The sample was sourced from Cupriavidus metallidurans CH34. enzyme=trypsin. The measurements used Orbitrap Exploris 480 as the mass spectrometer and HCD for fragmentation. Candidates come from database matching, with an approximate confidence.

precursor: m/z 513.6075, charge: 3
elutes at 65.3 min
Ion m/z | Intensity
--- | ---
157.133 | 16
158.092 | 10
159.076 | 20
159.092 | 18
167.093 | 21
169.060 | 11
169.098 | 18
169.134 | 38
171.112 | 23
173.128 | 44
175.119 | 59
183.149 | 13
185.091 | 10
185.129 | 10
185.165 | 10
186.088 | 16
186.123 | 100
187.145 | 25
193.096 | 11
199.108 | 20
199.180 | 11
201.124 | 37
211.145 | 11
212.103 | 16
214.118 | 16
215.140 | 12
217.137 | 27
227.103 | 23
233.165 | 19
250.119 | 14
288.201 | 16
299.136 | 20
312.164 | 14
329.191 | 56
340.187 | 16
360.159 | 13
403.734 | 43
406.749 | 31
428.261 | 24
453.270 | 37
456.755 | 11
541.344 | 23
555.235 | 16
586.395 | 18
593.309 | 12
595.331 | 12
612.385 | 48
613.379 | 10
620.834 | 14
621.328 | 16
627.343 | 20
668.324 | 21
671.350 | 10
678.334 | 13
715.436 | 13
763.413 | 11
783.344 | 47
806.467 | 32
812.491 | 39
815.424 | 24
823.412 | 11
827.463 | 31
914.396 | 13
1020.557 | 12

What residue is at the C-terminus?
Arginine [R].

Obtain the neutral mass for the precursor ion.
Mass (neutral) 1537.801 Da, computed as (m/z − 1.00728) × 3.

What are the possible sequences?
IGQGYDVH[Carbamidomethyl]ALVPGR, fairly high, 90%

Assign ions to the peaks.
175.119 → y1
329.191 → y3
428.261 → y4
541.344 → y5
612.385 → y6
806.467 → y7
403.734 → y7^2+
453.270 → y8^2+
1020.557 → y9
620.834 → y11^2+
171.112 → b2
158.092 → y1-NH3
312.164 → y3-NH3